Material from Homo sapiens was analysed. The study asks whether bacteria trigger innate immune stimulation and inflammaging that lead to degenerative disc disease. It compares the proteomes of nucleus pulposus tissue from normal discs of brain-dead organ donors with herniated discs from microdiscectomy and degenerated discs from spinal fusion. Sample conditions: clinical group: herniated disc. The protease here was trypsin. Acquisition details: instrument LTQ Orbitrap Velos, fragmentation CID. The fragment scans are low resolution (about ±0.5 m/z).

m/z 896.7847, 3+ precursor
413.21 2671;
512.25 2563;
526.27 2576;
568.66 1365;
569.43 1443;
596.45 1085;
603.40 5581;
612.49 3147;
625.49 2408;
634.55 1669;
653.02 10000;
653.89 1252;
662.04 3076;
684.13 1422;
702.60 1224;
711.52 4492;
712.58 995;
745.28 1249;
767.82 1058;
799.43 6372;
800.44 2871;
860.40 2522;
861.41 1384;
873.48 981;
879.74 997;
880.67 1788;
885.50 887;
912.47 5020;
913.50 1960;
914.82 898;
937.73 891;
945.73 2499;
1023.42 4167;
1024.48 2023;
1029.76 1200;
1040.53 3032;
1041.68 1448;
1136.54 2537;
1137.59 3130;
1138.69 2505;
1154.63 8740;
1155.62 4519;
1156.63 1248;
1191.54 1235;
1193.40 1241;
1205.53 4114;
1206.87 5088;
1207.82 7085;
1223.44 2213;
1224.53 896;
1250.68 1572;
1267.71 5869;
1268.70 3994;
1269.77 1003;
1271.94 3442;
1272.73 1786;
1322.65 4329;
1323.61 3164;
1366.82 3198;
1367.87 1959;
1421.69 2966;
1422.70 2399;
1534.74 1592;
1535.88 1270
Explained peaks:
ion	m/z
y3 +HEK	413.21
y4 +L	526.27
y5 +V	625.49
y6 +C[Propionamide]	799.43
y7 +L	912.47
y8 +Q	1040.53
y9 +N	1154.63
y10 +L	1267.71
y10++	634.55
y11 +V	1366.82
y11++	684.13
b6	745.28
b7 +D	860.40
b8 +Y	1023.42
b8++	512.25
b9 +L	1136.54
b10 +S	1223.44
b10++	612.49
b11 +V	1322.65
b11++	662.04
b12 +V	1421.69
b12++	711.52
b13 +L	1534.74
b16++ +NQL	945.73
b20++	1206.87
b21++ +E	1271.94
y9-NH3	1137.59
y10-NH3	1250.68
b10-H2O	1205.53
b11-H2O++	653.02
y6 isotope	800.44
b7 isotope	861.41
y7 isotope	913.50
b8 isotope	1024.48
y8 isotope	1041.68
y9 isotope	1155.62
b10 isotope	1224.53
y10 isotope	1268.70
b11 isotope	1323.61
y11 isotope	1367.87
b12 isotope	1422.70
b13 isotope	1535.88
Proposed peptides:
1. RMPC[Carbamidomethyl]AEDYLSVVLNQLC[Propionamide]VLHEK (fair)
Neutral mass: 2687.332 Da